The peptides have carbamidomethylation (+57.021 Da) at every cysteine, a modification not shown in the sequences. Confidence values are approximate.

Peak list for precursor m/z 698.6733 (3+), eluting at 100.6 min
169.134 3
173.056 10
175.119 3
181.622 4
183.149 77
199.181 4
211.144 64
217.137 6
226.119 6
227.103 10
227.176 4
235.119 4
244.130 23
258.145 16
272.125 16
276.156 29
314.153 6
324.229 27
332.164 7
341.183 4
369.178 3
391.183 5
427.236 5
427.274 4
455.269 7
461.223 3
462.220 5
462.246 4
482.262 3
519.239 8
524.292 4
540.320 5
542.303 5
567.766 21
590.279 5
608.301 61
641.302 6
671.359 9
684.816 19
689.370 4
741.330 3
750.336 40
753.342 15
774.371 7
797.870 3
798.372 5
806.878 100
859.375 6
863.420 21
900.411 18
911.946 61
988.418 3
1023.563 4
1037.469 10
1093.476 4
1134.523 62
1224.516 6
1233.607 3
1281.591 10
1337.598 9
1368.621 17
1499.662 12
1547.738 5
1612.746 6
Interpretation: N[Deamidated]GVPIIMSFPHFYQADEK (95%)
Modified residues: deamidation on N1 | Error: +2.5 ppm | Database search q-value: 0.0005 | Neutral mass: 2092.998 Da | Stretches of unproven order: N1-G2, E17-K18
Peaks accounted for: 276.156 [y2], 391.183 [y3], 462.220 [y4], 590.279 [y5], 753.342 [y6], 900.411 [y7], 1037.469 [y8], 519.239 [y8^2], 1134.523 [y9], 567.766 [y9^2], 1281.591 [y10], 641.302 [y10^2], 1368.621 [y11], 684.816 [y11^2], 1499.662 [y12], 750.336 [y12^2], 1612.746 [y13], 806.878 [y13^2], 863.420 [y14^2], 911.946 [y15^2], 608.301 [y15^3], 173.056 [b2], 272.125 [b3], 369.178 [b4], 482.262 [b5], 258.145 [y2-H2O], 741.330 [y12-H2O^2], 797.870 [y13-H2O^2], 798.372 [y13-NH3^2], 244.130 [a3], 341.183 [a4], 183.149 [internal PI-CO], 199.181 [internal II-CO], 211.144 [internal PI], 227.176 [internal II], 235.119 [internal PH], 314.153 [internal IMS-H2O], 324.229 [internal PII], 332.164 [internal IMS], 455.269 [internal PIIM], 542.303 [internal PIIMS], 689.370 [internal PIIMSF]

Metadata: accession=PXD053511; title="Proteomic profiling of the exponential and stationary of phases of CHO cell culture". organism=Cricetulus griseus. Sample conditions: strain: CHO-K1GS (non-antibody producing); material: cell pellet; medium: CD FortiCHO with 4 mM L-glutamine; treatment: cycloheximide before harvest; dose: 100 µg/ml for 5 min; time: 96 h (exponential phase). Proteins were subjected to digestion with trypsin. The instrument in this experiment was Orbitrap Eclipse; ions were fragmented by HCD.